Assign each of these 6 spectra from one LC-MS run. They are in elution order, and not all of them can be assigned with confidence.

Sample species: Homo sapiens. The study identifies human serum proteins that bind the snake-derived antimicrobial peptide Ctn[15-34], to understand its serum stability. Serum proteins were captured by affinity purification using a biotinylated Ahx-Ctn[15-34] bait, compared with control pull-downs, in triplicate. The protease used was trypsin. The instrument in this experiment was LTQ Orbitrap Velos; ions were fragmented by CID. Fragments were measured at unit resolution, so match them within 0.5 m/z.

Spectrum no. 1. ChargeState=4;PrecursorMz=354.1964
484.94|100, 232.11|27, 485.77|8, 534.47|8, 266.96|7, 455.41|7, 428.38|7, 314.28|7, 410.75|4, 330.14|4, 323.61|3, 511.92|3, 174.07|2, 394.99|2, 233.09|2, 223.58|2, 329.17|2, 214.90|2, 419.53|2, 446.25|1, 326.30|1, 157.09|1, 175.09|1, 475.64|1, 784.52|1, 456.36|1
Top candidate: ALC[Carbamidomethyl]RKPELVN[Deamidated]GR, 98%
Peak identities: 174.07 = y3++, 223.58 = y4++, 232.11 = y2+, 323.61 = b8+++, 330.14 = y3-NH3+, 394.99 = b10+++, 410.75 = y10+++, 484.94 = b8++, 534.47 = b9++

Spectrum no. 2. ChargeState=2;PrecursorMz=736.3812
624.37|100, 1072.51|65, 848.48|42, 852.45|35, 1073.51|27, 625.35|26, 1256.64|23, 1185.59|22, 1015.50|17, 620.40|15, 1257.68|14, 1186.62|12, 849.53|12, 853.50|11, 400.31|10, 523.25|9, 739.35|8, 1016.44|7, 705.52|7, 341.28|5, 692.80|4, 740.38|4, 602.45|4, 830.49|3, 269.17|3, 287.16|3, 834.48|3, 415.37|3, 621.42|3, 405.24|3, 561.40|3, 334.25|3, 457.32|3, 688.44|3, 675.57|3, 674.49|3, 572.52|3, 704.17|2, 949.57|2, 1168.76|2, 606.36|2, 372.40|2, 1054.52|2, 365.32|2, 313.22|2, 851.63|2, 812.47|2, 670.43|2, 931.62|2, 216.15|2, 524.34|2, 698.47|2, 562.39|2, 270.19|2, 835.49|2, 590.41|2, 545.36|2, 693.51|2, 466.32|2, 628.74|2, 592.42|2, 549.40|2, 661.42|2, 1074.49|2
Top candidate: SKAIGYLN[Deamidated]TGYQR, 99%
Peak identities: 216.15 = b2+, 269.17 = b3-H2O+, 287.16 = b3+, 372.40 = a4+, 400.31 = b4+, 457.32 = b5+, 466.32 = y3+, 523.25 = y4+, 524.34 = y4+ isotope, 602.45 = b6-H2O+, 606.36 = y5-H2O+, 620.40 = b6+, 621.42 = b6+ isotope, 624.37 = y5+, 625.35 = y5+ isotope, 705.52 = a7+, 739.35 = y6+, 740.38 = y6+ isotope, 830.49 = b8-H2O+, 834.48 = y7-H2O+, 848.48 = b8+, 849.53 = b8+ isotope, 852.45 = y7+, 853.50 = y7+ isotope, 931.62 = b9-H2O+, 949.57 = b9+, 1015.50 = y8+, 1016.44 = y8+ isotope, 1054.52 = y9-H2O+, 1072.51 = y9+, 1073.51 = y9+ isotope, 1185.59 = y10+, 1186.62 = y10+ isotope, 1256.64 = y11+, 1257.68 = y11+ isotope

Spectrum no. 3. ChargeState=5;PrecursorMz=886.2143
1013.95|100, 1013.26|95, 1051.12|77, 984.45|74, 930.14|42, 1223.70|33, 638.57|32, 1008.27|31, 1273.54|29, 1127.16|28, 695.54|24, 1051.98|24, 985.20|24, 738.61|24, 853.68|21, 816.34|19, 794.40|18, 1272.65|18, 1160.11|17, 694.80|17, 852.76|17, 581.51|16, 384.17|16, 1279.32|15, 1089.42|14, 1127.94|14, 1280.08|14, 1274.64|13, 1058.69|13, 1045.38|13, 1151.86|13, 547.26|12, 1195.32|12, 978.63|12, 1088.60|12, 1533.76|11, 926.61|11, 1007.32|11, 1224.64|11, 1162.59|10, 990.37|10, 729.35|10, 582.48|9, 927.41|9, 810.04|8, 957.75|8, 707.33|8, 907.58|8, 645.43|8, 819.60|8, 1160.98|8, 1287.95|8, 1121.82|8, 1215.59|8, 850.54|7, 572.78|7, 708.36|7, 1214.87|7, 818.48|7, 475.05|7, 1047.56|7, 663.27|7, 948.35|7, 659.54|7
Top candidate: YHM[Oxidation]KADSVVDLLSYNVQGSGETTYDHKNTFTLSC[Carbamidomethyl]DGSLR via the M+2 peak, 80%; or YHM[Oxidation]KADSVVDLLSYNVQGSGETTYDHKN[Deamidated]TFTLSC[Carbamidomethyl]DGSLR via the M+1 peak, 10%
Peak identities, assuming the first: 475.05 = b8++, 547.26 = y5+, 638.57 = b11++, 694.80 = b12++, 707.33 = y6+, 738.61 = b13++, 794.40 = y7+, 816.34 = y22+++, 818.48 = y14++, 907.58 = y8+, 926.61 = b16++, 930.14 = y25+++, 948.35 = b8+, 957.75 = y16++, 984.45 = y26+++, 990.37 = y9-H2O+ or b17++, 1008.27 = y9+ or y17++, 1013.26 = y27+++, 1047.56 = b9+, 1051.12 = y28+++, 1058.69 = y18++, 1088.60 = y29+++, 1127.16 = y30+++, 1151.86 = y20++, 1160.11 = y31+++, 1162.59 = b10+, 1195.32 = y21++, 1223.70 = y22++

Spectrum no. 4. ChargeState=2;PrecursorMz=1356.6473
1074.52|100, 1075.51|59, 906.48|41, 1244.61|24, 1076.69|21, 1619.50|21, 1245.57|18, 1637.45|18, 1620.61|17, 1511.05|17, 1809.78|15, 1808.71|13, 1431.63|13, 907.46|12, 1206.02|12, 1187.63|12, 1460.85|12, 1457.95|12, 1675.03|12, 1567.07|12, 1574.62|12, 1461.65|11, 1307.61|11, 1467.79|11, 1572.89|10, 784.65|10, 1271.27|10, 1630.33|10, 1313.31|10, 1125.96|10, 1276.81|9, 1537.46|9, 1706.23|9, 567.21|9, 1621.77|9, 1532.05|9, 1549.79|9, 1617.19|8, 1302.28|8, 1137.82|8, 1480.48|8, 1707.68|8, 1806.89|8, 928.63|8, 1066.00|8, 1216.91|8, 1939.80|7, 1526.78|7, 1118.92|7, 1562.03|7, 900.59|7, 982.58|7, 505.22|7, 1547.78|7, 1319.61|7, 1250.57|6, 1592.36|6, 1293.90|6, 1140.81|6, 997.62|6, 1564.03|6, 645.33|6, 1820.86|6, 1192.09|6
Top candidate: LQEGGSVTMTC[Carbamidomethyl]SSEGLPAPEIFWSK via the M+1 peak, 90%
Peak identities: 567.21 = y4+, 906.48 = y7+, 907.46 = y7+ isotope, 1074.52 = y9+, 1075.51 = y9+ isotope, 1187.63 = y10+, 1244.61 = y11+, 1245.57 = y11+ isotope, 1460.85 = y13+, 1467.79 = b14+, 1547.78 = y14+, 1637.45 = b16+, 1707.68 = y15+, 1808.71 = y16+, 1809.78 = y16+ isotope, 1939.80 = y17+

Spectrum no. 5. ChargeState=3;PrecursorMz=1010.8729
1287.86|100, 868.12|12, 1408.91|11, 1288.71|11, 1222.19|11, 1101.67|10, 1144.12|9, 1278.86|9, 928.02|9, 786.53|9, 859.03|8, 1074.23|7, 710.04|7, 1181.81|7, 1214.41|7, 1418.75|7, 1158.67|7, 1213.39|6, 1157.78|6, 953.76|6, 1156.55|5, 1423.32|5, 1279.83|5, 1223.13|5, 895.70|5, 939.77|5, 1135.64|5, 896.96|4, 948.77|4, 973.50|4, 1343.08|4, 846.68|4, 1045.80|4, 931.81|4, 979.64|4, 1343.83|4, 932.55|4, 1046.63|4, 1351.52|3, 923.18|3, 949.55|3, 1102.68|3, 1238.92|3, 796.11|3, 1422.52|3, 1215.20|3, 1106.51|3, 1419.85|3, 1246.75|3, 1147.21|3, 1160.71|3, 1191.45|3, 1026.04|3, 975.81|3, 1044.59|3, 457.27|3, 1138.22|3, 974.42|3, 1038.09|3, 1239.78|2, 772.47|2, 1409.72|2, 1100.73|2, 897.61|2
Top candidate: TLNQPDSQLQLTTGN[Deamidated]GLFLSEGLKLVDK, 90%
Peak identities: 772.47 = y7+, 796.11 = y15++, 846.68 = y16++, 896.96 = y17++, 953.76 = y18++, 1074.23 = y20++, 1101.67 = y10+, 1102.68 = y10+ isotope, 1138.22 = y21++, 1181.81 = y22++, 1278.86 = y24-H2O++ or b24++, 1287.86 = y24++, 1408.91 = y26++, 1418.75 = y13+, 1419.85 = y13+ isotope

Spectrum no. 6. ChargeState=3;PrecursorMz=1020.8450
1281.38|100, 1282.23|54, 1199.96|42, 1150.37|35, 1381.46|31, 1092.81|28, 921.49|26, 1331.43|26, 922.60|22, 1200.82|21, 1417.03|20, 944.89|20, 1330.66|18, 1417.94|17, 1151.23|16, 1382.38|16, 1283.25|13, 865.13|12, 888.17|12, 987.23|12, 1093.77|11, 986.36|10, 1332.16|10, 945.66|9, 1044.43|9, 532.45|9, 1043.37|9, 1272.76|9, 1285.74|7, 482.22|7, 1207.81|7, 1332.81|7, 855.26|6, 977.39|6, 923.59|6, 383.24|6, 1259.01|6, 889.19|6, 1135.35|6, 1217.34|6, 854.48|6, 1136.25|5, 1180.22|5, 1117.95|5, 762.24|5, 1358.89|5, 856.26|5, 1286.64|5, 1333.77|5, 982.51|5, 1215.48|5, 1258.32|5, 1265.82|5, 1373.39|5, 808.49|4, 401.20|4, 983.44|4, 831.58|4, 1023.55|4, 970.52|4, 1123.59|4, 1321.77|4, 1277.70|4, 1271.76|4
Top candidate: DLATVYVDVLKDS[Formyl]GRDYVSQFEGSALGK, 80%
Peak identities: 383.24 = b4-H2O+, 401.20 = b4+, 482.22 = b5-H2O+, 532.45 = y6+, 762.24 = b7+, 808.49 = y8+, 865.13 = y16++, 921.49 = y25+++, 944.89 = y26+++, 986.36 = y18++, 1023.55 = y10+, 1043.37 = y19++, 1092.81 = y20++, 1150.37 = y21++, 1199.96 = y22++, 1281.38 = y23++, 1285.74 = y12+, 1286.64 = y12+ isotope, 1330.66 = y24++, 1332.81 = b12+, 1333.77 = b12+ isotope, 1381.46 = y25++, 1417.03 = y26++